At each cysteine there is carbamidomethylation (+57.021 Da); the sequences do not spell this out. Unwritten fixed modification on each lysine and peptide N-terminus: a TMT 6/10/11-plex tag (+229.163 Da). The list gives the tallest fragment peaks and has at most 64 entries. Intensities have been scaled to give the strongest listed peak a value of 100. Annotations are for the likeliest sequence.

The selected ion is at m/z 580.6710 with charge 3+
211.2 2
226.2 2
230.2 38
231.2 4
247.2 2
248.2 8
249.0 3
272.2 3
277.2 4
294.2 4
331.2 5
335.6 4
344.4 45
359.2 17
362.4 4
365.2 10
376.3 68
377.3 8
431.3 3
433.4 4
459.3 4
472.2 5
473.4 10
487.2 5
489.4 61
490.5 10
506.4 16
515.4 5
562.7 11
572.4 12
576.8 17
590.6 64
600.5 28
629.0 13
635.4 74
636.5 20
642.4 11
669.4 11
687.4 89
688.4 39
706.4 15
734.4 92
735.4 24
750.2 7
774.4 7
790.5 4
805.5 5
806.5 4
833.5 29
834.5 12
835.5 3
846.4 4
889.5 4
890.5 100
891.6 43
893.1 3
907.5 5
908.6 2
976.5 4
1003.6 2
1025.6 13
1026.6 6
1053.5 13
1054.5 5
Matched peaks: 331.2 a1; 344.4 y4(2+); 359.2 b1; 376.3 y1; 377.3 y1 isotope; 489.4 y2; 490.5 y2 isotope; 506.4 b2; 572.4 y3-H2O; 590.6 y3; 635.4 b3; 636.5 b3 isotope; 669.4 y4-H2O; 687.4 y4; 688.4 y4 isotope; 706.4 a4; 734.4 b4; 735.4 b4 isotope; 833.5 b5; 834.5 b5 isotope; 890.5 b6; 891.6 b6 isotope; 907.5 y6; 908.6 y6 isotope; 1025.6 a7; 1053.5 b7; 1054.5 b7 isotope
Proposed peptide: EFEVVGYPTLK
Est. probability: 0.99
Alternatives: -
Mods: only the fixed ones
Calculated mass: 1738.9911 Da
Share of listed intensity explained: 78%
Bond coverage: 10 of 10
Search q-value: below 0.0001
Protein match: Protein disulfide-isomerase A2 (Pdia2, D3Z6P0)
Residues: 114-124
Species: Mus musculus
Observed mass: 1738.991 Da
Residues the ladder does not order: none

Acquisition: The sample originates from Mus musculus. Mice were treated with chemotherapy (doxorubicin, cyclophosphamide and paclitaxel) to relate intestinal inflammation, gut microbiome changes and cognitive changes. Proteins were quantified in one TMT multiplex combining treated and control samples, split into basic-pH super-fractions. The protein sample was treated with trypsin for digestion. Instrument | Orbitrap Eclipse. Low-resolution MS/MS; allow 0.5 m/z on fragment masses.